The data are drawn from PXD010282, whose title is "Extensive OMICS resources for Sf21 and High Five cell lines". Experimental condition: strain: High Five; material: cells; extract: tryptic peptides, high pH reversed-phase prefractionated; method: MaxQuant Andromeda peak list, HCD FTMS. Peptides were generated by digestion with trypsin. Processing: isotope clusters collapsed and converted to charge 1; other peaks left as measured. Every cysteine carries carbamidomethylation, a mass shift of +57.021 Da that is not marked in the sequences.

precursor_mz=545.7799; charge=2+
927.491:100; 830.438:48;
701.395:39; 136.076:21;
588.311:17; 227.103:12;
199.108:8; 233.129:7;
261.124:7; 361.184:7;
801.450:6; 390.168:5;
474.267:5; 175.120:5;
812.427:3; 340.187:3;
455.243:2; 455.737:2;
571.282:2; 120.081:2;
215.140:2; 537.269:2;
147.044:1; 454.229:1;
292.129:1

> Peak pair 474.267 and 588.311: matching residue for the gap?
The residue matching the gap of 114.044 is asparagine (N), residue mass 114.043.

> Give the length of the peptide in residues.
Number of residues: 9.

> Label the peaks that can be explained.
y1 +R (175.120) | y3 +GE (361.184) | y4 +L (474.267) | y5 +N (588.311) | y6 +L (701.395) | y7 +E (830.438) | y8 +P (927.491) | b2 +YP (261.124) | b3 +E (390.168) | y5-NH3 (571.282) | y7-H2O (812.427) | y8-H2O^2+ (455.243) | y8-NH3^2+ (455.737) | a2 (233.129) | prec-NH3^2+ (537.269) | internal PE-CO (199.108) | internal PE (227.103) | internal PEL (340.187) | internal PELN (454.229) | Imm-Y (136.076)

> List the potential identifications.
YPELNLGER - very high

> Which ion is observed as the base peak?
m/z 927.491 is labelled y8, which refers to the last 8 residues (PELNLGER), charge 1+.